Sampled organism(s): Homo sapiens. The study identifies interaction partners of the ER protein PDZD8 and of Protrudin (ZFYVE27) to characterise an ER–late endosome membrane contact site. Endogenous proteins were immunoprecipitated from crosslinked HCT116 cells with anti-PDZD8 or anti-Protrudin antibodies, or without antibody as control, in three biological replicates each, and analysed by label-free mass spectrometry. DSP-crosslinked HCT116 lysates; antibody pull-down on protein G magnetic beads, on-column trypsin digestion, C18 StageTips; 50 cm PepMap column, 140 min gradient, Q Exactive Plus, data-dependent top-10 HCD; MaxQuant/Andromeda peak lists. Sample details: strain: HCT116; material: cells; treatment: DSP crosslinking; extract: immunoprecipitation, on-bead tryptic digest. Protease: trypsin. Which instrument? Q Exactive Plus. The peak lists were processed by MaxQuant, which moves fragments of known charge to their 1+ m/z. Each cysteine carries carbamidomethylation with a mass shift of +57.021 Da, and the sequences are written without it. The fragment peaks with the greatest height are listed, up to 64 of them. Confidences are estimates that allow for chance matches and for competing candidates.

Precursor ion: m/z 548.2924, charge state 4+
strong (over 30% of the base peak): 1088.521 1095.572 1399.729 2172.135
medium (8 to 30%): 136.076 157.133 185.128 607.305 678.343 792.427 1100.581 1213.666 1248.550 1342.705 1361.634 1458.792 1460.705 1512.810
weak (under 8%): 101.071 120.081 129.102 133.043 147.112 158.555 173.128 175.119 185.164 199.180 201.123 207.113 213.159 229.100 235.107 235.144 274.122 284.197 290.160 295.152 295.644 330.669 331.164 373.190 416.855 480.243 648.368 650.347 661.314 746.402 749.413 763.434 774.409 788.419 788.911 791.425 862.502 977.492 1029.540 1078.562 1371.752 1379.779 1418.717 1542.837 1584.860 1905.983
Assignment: QRHGQALGELAEQLEQARR, probability 0.99
Theoretical neutral mass: 2189.1414 Da | Explained intensity: 54% | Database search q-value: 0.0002 | Source protein: Myosin-14 (MYH14, Q7Z406) | Organism: Homo sapiens | Precursor neutral mass: 2189.140 Da | Residues the ladder does not order: Q1-R2, H3-Q5, E12-Q13, L14-R18
Labelled peaks: prec^2+ 1095.572 | y12 1399.729 | b6 678.343 | y13 1512.810 | y10 1213.666 | y9 1100.581 | b5 607.305 | y11 1342.705 | y14^2+ 792.427 | a7 763.434 | b13 1418.717 | b7 791.425 | y8 1029.540 | b6-NH3^2+ 331.164 | a6 650.347 | y1 175.119 | y17 1905.983 | b9 977.492 | b5-NH3^2+ 295.644 | a1 101.071 | b5-H2O^2+ 295.152 | b9-H2O^2+ 480.243 | b6-H2O^2+ 330.669 | b6-NH3 661.314